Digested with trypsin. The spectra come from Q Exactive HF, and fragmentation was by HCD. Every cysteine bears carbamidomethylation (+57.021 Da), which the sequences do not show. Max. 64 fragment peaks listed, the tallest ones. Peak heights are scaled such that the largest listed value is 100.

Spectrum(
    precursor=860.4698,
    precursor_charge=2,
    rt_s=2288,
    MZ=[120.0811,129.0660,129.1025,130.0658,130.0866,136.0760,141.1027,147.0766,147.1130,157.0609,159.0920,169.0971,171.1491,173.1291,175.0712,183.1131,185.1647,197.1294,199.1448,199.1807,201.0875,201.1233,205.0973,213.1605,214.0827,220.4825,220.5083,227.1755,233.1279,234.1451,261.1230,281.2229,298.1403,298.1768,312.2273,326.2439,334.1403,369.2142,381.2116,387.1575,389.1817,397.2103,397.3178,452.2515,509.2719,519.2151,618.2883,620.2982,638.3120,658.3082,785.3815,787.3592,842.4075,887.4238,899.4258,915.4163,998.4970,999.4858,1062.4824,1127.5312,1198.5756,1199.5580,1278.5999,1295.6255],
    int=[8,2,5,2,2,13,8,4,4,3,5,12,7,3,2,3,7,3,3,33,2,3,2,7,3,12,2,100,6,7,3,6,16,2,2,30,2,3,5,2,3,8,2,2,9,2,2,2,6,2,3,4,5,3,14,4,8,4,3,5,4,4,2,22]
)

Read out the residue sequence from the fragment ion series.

The precursor ion at m/z 860.4698 carries charge 2+, so its neutral mass is 1718.925 Da.

Here is the y series, read from the C-terminus and starting from water plus a proton (19.018):
y1 147.1130: +128.0952 = K
y2 234.1451: +87.0321 = S
y3 381.2116: +147.0665 = F
y4 452.2515: +71.0399 = A
y5 509.2719: +57.0204 = G
y6 638.3120: +129.0401 = E
y7 785.3815: +147.0695 = F
y8 842.4075: +57.0260 = G
y9 899.4258: +57.0183 = G
y10 998.4970: +99.0712 = V
y11 1127.5312: +129.0342 = E
y12 1198.5756: +71.0444 = A
y13 1295.6255: +97.0499 = P
Remainder from the last y ion to MH+: 424.31 = a gap that this step does not resolve

b series from the N-terminal end, starting value H+ (1.007):
b2 227.1755: +226.1682 = a mass that would fit L/I + L/I
b3 326.2439: +99.0684 = V

Joining the ladders at b 326.2439 and y 1295.6255: 99.07 = V

So far the sequence reads <226.1682>VVPAEVGGFEGAFSK, with masses in place of the unread parts.

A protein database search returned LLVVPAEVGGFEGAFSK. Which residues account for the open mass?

226.1682 = LL (calculated 226.168)
The whole peptide comes to 1718.924 Da, against 1718.925 measured.

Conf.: confident
Interpreted peaks:
| m/z | ion |
|---|---|
| 120.0811 | imm. F |
| 129.0660 | int GA |
| 129.1025 | y1-H2O |
| 130.0866 | y1-NH3 |
| 141.1027 | int PA-CO |
| 147.1130 | y1 |
| 169.0971 | int PA |
| 171.1491 | int VV-CO |
| 185.1647 | int LV-CO |
| 197.1294 | int VP |
| 199.1448 | int VV |
| 199.1807 | a2 |
| 201.0875 | int AE |
| 205.0973 | int GF |
| 213.1605 | int LV |
| 227.1755 | b2 |
| 234.1451 | y2 |
| 298.1403 | int PAE |
| 312.2273 | int LVV |
| 326.2439 | b3 |
| 334.1403 | int GFE |
| 381.2116 | y3 |
| 397.2103 | int VPAE |
| 452.2515 | y4 |
| 509.2719 | y5 |
| 620.2982 | y6-H2O |
| 638.3120 | y6 |
| 785.3815 | y7 |
| 842.4075 | y8 |
| 899.4258 | y9 |
| 998.4970 | y10 |
| 1127.5312 | y11 |
| 1198.5756 | y12 |
| 1278.5999 | y13-NH3 |
| 1295.6255 | y13 |